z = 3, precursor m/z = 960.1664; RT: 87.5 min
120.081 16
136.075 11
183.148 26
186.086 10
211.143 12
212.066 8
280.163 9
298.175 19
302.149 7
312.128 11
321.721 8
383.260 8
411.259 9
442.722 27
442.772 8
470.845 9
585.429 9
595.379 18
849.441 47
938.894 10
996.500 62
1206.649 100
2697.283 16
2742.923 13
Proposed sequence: IPSIIAILDYDENNTPIFSSNITATR, probability 90%
Mods: none | Elemental formula: C128H204N32O43 | Monoisotopic mass: 2877.4760 Da | Precursor mass error: +0.5 ppm | Share of listed intensity explained: 70% | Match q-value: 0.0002 | Order taken from the database: I1-P2, I5-A6, I7-T15, P16-I17, S19-R26
What each peak is: 120.081: imm. F; 136.075: imm. Y; 183.148: a2; 211.143: b2; 280.163: b3-H2O; 298.175: b3; 411.259: b4; 595.379: b6; 849.441: y8; 996.500: y9; 1206.649: y11

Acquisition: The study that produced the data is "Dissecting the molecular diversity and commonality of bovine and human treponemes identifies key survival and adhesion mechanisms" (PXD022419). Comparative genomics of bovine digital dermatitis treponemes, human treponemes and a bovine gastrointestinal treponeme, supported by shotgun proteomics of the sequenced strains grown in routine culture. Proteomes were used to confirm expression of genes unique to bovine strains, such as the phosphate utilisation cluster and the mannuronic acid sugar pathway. Conditions of this sample: material: cell pellet. The peptides come from proteins digested with trypsin. Note that the instrument was Q Exactive.